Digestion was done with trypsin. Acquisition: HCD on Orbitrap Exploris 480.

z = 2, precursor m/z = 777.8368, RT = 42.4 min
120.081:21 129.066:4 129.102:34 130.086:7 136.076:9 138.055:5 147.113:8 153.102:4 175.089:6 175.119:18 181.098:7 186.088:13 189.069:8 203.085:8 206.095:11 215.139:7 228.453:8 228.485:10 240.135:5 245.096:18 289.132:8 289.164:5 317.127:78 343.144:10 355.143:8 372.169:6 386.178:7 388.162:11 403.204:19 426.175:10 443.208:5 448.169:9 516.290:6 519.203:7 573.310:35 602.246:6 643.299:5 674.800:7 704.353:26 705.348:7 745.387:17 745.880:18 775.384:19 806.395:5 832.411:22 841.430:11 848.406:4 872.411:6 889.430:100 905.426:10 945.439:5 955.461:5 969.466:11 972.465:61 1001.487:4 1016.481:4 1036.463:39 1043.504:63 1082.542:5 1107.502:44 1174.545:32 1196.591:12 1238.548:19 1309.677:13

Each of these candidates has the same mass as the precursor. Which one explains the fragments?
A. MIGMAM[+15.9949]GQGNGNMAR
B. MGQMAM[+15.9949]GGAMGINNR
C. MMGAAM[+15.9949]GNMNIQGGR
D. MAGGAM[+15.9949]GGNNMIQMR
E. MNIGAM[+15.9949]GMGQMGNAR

B fits best. Per candidate, the matched b and y ions number 1 for A, 16 for B, 4 for C, 5 for D and 1 for E.

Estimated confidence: very strong, 99%
Annotation: 175.12 y1, 289.16 y2, 403.20 y3, 516.29 y4, 573.31 y5, 704.35 y6, 775.38 y7, 832.41 y8, 889.43 y9, 1036.46 y10, 1107.50 y11, 1238.55 y12, 189.07 b2, 317.13 b3, 448.17 b4, 519.20 b5, 386.18 y3-NH3, 872.41 y9-NH3, 972.47 y10-CH4SO, 1043.50 y11-CH4SO, 1174.55 y12-CH4SO, 602.25 b6-CH4SO, 289.13 a3, 129.07 GA internal, 175.09 MA-CO internal, 186.09 GQ internal, 203.09 MA internal, 388.16 GQMA internal